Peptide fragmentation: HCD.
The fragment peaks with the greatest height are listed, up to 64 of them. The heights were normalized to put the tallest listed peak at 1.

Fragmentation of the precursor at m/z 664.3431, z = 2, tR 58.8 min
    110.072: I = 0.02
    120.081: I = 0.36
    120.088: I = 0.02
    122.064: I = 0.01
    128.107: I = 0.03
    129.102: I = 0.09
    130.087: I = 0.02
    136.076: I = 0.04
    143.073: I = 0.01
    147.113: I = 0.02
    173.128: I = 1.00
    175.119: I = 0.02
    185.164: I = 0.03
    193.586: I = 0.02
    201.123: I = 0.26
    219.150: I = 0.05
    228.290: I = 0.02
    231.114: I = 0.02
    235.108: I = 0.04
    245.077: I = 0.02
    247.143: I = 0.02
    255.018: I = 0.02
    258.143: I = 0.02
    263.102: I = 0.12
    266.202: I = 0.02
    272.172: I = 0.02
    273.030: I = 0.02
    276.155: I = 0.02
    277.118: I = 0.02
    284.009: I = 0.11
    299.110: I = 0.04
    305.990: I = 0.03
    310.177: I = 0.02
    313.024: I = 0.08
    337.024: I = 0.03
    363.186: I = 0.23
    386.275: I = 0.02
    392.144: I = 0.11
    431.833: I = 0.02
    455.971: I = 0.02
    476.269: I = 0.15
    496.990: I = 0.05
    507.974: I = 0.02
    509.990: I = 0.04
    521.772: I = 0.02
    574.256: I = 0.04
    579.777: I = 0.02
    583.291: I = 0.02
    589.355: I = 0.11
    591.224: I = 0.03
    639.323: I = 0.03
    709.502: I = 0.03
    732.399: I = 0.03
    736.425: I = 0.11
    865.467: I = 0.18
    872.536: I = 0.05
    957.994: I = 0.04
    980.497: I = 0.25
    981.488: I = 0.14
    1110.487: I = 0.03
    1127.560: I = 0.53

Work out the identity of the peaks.
147.113 y_1; 276.155 y_2; 363.186 y_3; 476.269 y_4; 589.355 y_5; 736.425 y_6; 865.467 y_7; 980.497 y_8; 1127.560 y_9; 201.123 b_2; 129.102 y_1-H2O; 130.087 y_1-NH3; 258.143 y_2-H2O; 574.256 b_5-H2O; 173.128 a_2; 235.108 FD-CO internal; 245.077 DE internal; 263.102 FD internal; 277.118 EF internal; 392.144 FDE internal; 120.081 imm F

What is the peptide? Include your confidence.
SIFDEFLLSEK
Reliability: 0.99

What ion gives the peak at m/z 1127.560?
At m/z 1127.560: y_9, corresponding to the last 9 residues (FDEFLLSEK), charge 1+.

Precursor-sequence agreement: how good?
We calculate m/z 664.3426, so the error is +0.7 ppm.